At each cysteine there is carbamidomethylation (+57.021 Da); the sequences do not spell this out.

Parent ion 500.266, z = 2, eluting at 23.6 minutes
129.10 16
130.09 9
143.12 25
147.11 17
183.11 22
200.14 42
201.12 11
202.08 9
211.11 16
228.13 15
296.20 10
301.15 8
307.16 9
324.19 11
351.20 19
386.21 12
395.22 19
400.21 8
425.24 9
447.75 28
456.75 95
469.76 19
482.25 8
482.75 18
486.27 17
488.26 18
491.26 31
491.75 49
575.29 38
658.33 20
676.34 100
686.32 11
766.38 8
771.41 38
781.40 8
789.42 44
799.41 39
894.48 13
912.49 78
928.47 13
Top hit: N[-17.0265]LLTSHGFK
Assignment confidence: 75%
Measured neutral mass: 998.517 Da
Annotation:
m/z 129.10: y(1)-H2O+
m/z 130.09: y(1)-NH3+
m/z 147.11: y(1)+
m/z 183.11: a(2)+
m/z 211.11: b(2)+
m/z 296.20: a(3)+
m/z 307.16: b(3)-NH3+
m/z 324.19: b(3)+
m/z 351.20: y(3)+
m/z 386.21: y(7)-H2O++
m/z 395.22: y(7)++
m/z 425.24: b(4)+
m/z 488.26: y(4)+
m/z 491.26: prec-H2O++
m/z 491.75: prec-NH3++
m/z 575.29: y(5)+
m/z 658.33: y(6)-H2O+
m/z 676.34: y(6)+
m/z 771.41: y(7)-H2O+
m/z 789.42: y(7)+

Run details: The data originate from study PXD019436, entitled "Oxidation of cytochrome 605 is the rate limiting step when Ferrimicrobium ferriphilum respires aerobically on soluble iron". The specimen is from Ferrimicrobium acidiphilum DSM 19497. Digest: trypsin. Mass spectrometer: Orbitrap Fusion. Fragmentation method: HCD.